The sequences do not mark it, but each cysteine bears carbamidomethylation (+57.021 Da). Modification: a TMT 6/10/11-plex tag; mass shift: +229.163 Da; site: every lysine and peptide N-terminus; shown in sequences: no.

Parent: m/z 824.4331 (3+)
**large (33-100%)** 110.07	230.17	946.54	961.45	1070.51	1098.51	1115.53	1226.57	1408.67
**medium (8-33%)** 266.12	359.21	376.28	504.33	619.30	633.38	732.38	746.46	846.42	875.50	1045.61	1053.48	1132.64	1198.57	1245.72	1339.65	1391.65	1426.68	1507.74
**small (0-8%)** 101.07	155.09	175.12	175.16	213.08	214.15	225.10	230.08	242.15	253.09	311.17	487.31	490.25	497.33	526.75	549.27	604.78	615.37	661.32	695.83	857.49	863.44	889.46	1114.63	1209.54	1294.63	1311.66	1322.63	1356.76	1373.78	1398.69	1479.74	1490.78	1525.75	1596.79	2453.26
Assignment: EMEINDHQLSVAELEQK (0.99)
PTMs: only the fixed ones; Elemental formula: C100[13C]8H177N25[15N]2O36S; Precursor error: -0.2 ppm; Explained intensity: 86%; Cleavages seen: 16 of 16; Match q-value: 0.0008; Protein match: Potassium-transporting ATPase alpha chain 1 (ATP4A, P20648); Protein positions: 49-65
Fragment assignments: 101.07 -> Imm-Q, 110.07 -> Imm-H, 214.15 -> int QL-CO, 225.10 -> int DH-CO, 230.08 -> int ND, 230.17 -> tag ion, 242.15 -> int QL, 253.09 -> int DH, 266.12 -> int HQ, 359.21 -> b1+, 376.28 -> y1+, 487.31 -> y2-NH3+, 490.25 -> b2+, 504.33 -> y2+, 604.78 -> b8-H2O++, 615.37 -> y3-H2O+, 619.30 -> b3+, 633.38 -> y3+, 661.32 -> b9-H2O++, 732.38 -> b4+, 746.46 -> y4+, 846.42 -> b5+, 857.49 -> y5-H2O+, 875.50 -> y5+, 946.54 -> y6+, 961.45 -> b6+, 1045.61 -> y7+, 1070.51 -> a7+, 1098.51 -> b7+, 1114.63 -> y8-H2O+, 1132.64 -> y8+, 1198.57 -> a8+, 1209.54 -> b8-NH3+, 1226.57 -> b8+, 1245.72 -> y9+, 1311.66 -> a9+, 1322.63 -> b9-NH3+, 1339.65 -> b9+, 1356.76 -> y10-NH3+, 1373.78 -> y10+, 1398.69 -> a10+, 1408.67 -> b10-H2O+, 1426.68 -> b10+, 1507.74 -> b11-H2O+, 1525.75 -> b11+, 1596.79 -> b12+

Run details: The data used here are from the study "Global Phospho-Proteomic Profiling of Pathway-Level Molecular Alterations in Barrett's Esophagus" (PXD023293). Sample from Homo sapiens. Recorded for this sample: material: esophageal biopsy; multiplexed: Barrett's esophagus, paired adjacent normal and non-Barrett's control biopsies. enzyme=trypsin. Analysis was carried out on Q Exactive HF-X. The peak lists were processed by MaxQuant, which moves fragments of known charge to their 1+ m/z.